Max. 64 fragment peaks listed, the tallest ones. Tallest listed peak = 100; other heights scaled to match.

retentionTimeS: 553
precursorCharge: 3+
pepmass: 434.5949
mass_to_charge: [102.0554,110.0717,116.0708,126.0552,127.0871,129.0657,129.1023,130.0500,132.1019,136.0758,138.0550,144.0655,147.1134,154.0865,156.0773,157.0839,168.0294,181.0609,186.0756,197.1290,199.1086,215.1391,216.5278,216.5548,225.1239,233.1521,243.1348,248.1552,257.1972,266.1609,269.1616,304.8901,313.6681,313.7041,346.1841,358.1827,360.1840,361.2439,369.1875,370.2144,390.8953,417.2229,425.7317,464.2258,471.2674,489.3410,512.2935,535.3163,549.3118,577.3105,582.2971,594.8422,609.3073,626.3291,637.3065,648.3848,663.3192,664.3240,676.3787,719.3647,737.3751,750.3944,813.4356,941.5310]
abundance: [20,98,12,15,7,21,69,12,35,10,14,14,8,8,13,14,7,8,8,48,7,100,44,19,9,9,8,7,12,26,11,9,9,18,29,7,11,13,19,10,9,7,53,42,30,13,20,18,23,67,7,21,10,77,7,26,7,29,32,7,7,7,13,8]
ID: RYSGLVHKKTL
Probability correct: 99%
Matched intensity: 41% | From protein: Large ribosomal subunit protein eL28 (HERILL_LOCUS5507, A0A7R8UKU0) | Protein positions: 44-54 | Protein's organism: Hermetia illucens | Neutral mass: 1300.763 Da | Residues the ladder does not order: R1-G4
Annotated peaks: 132.10 = y(1) | 233.15 = y(2) | 361.24 = y(3) | 489.34 = y(4) | 313.70 = y(5)^2+ | 464.23 = b(4) | 577.31 = b(5) | 676.38 = b(6) | 813.44 = b(7) | 941.53 = b(8) | 471.27 = b(8)^2+ | 535.32 = b(9)^2+ | 215.14 = y(2)-H2O | 549.31 = a(5) | 648.38 = a(6) | 110.07 = immonium H | 136.08 = immonium Y

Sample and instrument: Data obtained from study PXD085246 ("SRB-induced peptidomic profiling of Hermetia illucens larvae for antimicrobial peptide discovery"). Biological source: Hermetia illucens. Sample conditions: material: whole larvae; time: fifth-instar larvae, 24 h after challenge; treatment: untreated control; extract: 8 M urea lysate, ultrafiltration filtrate (peptides). Measurement was carried out with no protease digestion. Instrument: Q Exactive HF-X, HCD.